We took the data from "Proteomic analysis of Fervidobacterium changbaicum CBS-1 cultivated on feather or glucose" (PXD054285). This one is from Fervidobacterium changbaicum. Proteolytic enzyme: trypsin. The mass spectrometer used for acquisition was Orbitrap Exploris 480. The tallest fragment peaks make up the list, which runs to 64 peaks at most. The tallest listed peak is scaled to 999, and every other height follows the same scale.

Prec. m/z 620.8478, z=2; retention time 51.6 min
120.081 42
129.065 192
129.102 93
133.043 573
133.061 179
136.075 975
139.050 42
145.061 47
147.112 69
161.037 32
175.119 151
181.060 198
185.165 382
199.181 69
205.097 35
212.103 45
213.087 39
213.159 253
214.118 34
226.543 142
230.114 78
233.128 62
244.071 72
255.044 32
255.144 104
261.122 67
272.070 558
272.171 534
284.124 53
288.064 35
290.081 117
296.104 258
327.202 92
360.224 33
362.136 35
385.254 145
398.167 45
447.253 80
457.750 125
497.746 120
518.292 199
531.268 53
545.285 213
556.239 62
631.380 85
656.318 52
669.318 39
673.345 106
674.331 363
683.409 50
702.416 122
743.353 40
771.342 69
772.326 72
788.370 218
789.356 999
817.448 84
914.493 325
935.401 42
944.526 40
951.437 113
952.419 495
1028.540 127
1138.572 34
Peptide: LVNPDAIASNVK (high, 99%)
Modifications: none
Bonds covered: 9 of 11
Observed mass: 1239.681 Da
Stretches of unproven order: L1-V2, N10-V11
Fragment matches: 129.102 -> y1-H2O, 147.112 -> y1, 185.165 -> a2, 213.159 -> b2, 327.202 -> b3, 360.224 -> y3, 447.253 -> y4, 457.750 -> y9++, 518.292 -> y5, 631.380 -> y6, 702.416 -> y7, 817.448 -> y8, 914.493 -> y9, 1028.540 -> y10